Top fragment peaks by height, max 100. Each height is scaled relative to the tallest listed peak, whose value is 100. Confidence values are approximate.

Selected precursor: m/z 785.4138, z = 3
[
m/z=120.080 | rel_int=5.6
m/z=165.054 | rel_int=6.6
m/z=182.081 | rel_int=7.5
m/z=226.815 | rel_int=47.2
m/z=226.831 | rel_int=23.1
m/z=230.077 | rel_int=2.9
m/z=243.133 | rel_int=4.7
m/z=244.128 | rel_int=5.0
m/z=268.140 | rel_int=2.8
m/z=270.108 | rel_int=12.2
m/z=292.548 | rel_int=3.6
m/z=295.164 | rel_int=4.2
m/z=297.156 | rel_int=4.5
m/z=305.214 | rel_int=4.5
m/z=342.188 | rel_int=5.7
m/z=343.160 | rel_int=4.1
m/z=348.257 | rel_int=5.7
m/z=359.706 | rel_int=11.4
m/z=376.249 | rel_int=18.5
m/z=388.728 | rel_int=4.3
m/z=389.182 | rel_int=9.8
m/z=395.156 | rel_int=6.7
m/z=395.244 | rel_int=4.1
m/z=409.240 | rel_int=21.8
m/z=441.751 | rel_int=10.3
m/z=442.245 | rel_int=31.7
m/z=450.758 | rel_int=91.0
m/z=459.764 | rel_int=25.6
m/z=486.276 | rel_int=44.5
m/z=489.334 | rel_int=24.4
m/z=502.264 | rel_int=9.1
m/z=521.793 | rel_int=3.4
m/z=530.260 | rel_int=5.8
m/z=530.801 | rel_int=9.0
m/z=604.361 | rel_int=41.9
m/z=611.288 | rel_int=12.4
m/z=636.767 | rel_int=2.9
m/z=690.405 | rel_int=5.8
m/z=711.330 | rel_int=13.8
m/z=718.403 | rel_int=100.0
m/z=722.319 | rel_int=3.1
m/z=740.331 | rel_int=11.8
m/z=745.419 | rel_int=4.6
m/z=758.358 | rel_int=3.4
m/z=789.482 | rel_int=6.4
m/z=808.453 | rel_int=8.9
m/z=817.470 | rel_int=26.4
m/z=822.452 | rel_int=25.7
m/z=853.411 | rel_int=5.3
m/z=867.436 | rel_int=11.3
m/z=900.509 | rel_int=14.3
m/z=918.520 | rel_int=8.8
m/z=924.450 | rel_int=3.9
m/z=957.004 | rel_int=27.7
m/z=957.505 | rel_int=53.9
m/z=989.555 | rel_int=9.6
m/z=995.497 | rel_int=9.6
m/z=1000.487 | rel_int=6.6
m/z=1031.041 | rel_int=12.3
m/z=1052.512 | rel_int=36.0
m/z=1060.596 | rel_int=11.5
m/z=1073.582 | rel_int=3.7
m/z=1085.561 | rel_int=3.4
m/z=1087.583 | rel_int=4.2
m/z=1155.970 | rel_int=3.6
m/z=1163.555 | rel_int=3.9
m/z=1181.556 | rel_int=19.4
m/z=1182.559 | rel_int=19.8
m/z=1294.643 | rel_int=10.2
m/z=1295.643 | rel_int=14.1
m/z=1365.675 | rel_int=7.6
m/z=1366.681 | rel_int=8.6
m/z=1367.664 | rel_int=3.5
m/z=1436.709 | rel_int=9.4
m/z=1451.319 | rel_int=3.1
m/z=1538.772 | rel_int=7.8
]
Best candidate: [TMTpro]-ALDNVTAALEGQRPGDFLY
Confidence in the match: 0.99
Modifications: a TMTpro tag on the N-terminus
Formula: C99[13C]7H165N25[15N]2O33
Calculated mass: 2353.2239 Da
Mass error: -1.8 ppm
Share of listed intensity explained: 56%
Cleavages seen: 16 of 18
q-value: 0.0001
Annotation:
120.080,Imm-F
182.081,y1
230.077,internal-DN
243.133,internal-LE
244.128,internal-TAA
270.108,internal-PGD
295.164,y2
305.214,tag ion
342.188,internal-GQR
343.160,internal-LDN
348.257,a1
376.249,b1
489.334,b2
530.260,internal-PGDFL
604.361,b3
690.405,a4
711.330,y6
718.403,b4
789.482,a5
817.470,b5
822.452,b13++
867.436,y7
900.509,b6-H2O
918.520,b6
924.450,y17-H2O++
957.004,b16++
957.505,b16++ isotope
989.555,b7
995.497,y8
1052.512,y9
1060.596,b8
1163.555,y10-H2O
1181.556,y10
1182.559,y10 isotope
1294.643,y11
1295.643,y11 isotope
1365.675,y12
1366.681,y12 isotope
1436.709,y13

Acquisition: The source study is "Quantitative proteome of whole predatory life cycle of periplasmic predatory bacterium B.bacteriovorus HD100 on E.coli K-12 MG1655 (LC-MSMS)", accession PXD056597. The material is from Bdellovibrio bacteriovorus HD100. The protein sample was treated with trypsin for digestion. Acquisition was done on Orbitrap Fusion Lumos.